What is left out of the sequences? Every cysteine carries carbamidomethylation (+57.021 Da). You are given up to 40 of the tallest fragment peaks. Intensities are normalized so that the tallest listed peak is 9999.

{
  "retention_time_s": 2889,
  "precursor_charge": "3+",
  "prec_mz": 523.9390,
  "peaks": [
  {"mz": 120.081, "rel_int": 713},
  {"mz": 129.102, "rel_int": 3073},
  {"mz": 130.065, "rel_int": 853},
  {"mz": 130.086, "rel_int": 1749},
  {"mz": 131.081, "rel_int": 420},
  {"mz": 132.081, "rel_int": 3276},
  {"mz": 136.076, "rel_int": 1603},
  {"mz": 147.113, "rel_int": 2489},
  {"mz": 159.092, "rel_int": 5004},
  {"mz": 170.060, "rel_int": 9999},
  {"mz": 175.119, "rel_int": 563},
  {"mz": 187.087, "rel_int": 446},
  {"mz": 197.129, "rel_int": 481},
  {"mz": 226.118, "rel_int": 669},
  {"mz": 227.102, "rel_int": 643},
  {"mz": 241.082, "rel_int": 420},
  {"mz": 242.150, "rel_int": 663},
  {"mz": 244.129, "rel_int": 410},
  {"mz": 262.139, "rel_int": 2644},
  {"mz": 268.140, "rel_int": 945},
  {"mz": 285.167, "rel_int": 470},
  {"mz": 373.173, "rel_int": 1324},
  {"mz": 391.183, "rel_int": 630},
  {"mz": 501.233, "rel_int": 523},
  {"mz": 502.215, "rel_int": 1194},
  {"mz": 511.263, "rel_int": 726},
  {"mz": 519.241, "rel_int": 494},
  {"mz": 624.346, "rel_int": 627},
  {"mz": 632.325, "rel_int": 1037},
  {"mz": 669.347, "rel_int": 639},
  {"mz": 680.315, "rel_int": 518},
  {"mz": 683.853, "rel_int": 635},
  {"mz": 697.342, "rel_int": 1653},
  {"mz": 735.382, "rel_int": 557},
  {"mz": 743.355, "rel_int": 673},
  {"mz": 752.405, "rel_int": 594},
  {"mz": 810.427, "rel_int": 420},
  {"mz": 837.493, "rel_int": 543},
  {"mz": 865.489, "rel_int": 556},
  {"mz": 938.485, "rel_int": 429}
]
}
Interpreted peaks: 147.113 -> y1 +K | 262.139 -> y2 +D | 391.183 -> y3 +E | 519.241 -> y4 +Q | 632.325 -> y5 +L | 697.342 -> b5 | 810.427 -> b6 +I | 938.485 -> b7 +Q | 129.102 -> y1-H2O | 130.086 -> y1-NH3 | 244.129 -> y2-H2O | 373.173 -> y3-H2O | 501.233 -> y4-H2O | 502.215 -> y4-NH3 | 743.355 -> y6-NH3 | 683.853 -> y11-NH3 2+ | 680.315 -> b5-NH3 | 669.347 -> a5 | 227.102 -> PE internal | 242.150 -> IQ internal | 285.167 -> QR internal | 511.263 -> QRPE internal | 159.092 -> imm W
Best match: WQRPEIQLQEDK
How sure: almost certain, 99%
Modified residues: none; Calculated mass: 1568.7947 Da; Share of listed intensity explained: 55%; Specificity: one end was not made by the enzyme; Residues whose order the peaks leave open: W1-E5

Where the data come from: For digestion, trypsin was used. Source instrument: Q Exactive.